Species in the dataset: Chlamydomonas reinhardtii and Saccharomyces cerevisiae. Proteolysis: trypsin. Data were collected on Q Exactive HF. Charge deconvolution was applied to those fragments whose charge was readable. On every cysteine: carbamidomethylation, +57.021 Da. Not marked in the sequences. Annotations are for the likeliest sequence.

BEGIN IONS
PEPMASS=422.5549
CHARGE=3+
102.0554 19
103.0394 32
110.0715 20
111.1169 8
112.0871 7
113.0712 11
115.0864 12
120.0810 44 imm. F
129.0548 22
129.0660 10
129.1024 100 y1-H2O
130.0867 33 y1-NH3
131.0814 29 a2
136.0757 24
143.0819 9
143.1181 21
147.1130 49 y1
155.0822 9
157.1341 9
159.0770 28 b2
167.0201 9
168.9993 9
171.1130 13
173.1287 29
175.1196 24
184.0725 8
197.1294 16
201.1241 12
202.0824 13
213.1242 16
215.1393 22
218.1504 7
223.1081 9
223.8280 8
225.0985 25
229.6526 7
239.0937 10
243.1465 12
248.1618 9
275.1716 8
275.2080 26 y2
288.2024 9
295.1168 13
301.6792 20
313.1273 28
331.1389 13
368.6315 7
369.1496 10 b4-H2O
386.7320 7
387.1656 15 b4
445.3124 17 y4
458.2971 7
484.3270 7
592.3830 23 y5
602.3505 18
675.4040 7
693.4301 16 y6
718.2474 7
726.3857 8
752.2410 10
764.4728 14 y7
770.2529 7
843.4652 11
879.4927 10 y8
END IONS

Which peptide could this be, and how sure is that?
ASNNDATFGIKK, 0.99

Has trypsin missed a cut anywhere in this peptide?
Missed sites: 1, after K11.

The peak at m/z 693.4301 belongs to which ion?
The signal at m/z 693.4301 is annotated y6: the last 6 residues (TFGIKK), charge 1+.